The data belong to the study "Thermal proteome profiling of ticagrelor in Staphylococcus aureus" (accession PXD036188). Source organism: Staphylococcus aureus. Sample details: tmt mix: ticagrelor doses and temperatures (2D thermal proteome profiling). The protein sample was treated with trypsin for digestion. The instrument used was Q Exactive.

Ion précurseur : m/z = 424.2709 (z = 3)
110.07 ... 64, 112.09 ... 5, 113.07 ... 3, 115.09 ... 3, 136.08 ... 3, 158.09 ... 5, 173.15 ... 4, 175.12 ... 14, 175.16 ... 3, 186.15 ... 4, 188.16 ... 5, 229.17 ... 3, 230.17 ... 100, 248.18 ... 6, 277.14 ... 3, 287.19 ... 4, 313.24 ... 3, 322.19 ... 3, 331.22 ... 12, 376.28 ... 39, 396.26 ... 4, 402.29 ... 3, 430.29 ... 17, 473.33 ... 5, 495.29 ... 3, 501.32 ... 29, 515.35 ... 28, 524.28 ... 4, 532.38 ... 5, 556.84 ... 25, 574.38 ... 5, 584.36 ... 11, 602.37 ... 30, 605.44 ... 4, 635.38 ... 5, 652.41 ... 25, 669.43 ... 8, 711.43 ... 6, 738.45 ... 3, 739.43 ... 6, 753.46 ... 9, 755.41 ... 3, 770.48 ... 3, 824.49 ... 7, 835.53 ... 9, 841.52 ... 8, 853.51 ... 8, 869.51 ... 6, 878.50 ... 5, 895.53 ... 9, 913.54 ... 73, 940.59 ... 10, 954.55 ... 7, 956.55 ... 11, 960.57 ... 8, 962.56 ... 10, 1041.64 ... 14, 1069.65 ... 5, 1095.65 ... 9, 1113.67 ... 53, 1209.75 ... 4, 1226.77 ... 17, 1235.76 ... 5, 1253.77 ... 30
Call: [TMT6plex]-TVATHRK[TMT6plex]
Reliability: almost certain
Mods: a TMT 6/10/11-plex tag on the N-terminus and a TMT 6/10/11-plex tag on K7
Molecular formula: C50[13C]8H101N15[15N]2O14
Monoisotopic mass: 1269.7923 Da
Error: -1.1 ppm
Share of listed intensity explained: 54%
Cleavages seen: 6 of 6
Residues whose order the peaks leave open: none
Matched peaks:
110.07 ... 64 = imm(H), 112.09 ... 5 = imm(R-NH3), 113.07 ... 3 = ?, 115.09 ... 3 = ?, 136.08 ... 3 = ?, 158.09 ... 5 = ?, 173.15 ... 4 = ?, 175.12 ... 14 = ?, 175.16 ... 3 = ?, 186.15 ... 4 = ?, 188.16 ... 5 = ?, 229.17 ... 3 = ?, 230.17 ... 100 = cleaved tag, 248.18 ... 6 = ?, 277.14 ... 3 = ?, 287.19 ... 4 = ?, 313.24 ... 3 = ?, 322.19 ... 3 = ?, 331.22 ... 12 = b1, 376.28 ... 39 = y1, 396.26 ... 4 = ?, 402.29 ... 3 = a2, 430.29 ... 17 = b2, 473.33 ... 5 = a3, 495.29 ... 3 = ?, 501.32 ... 29 = b3, 515.35 ... 28 = y2-NH3, 524.28 ... 4 = ?, 532.38 ... 5 = y2, 556.84 ... 25 = ?, 574.38 ... 5 = a4, 584.36 ... 11 = b4-H2O, 602.37 ... 30 = b4, 605.44 ... 4 = ?, 635.38 ... 5 = ?, 652.41 ... 25 = y3-NH3, 669.43 ... 8 = y3, 711.43 ... 6 = a5, 738.45 ... 3 = ?, 739.43 ... 6 = b5, 753.46 ... 9 = y4-NH3, 755.41 ... 3 = ?, 770.48 ... 3 = y4, 824.49 ... 7 = y5-NH3, 835.53 ... 9 = ?, 841.52 ... 8 = y5, 853.51 ... 8 = ?, 869.51 ... 6 = ?, 878.50 ... 5 = b6-NH3, 895.53 ... 9 = b6, 913.54 ... 73 = ?, 940.59 ... 10 = y6, 954.55 ... 7 = ?, 956.55 ... 11 = ?, 960.57 ... 8 = ?, 962.56 ... 10 = ?, 1041.64 ... 14 = ?, 1069.65 ... 5 = ?, 1095.65 ... 9 = ?, 1113.67 ... 53 = ?, 1209.75 ... 4 = ?, 1226.77 ... 17 = ?, 1235.76 ... 5 = ?, 1253.77 ... 30 = ?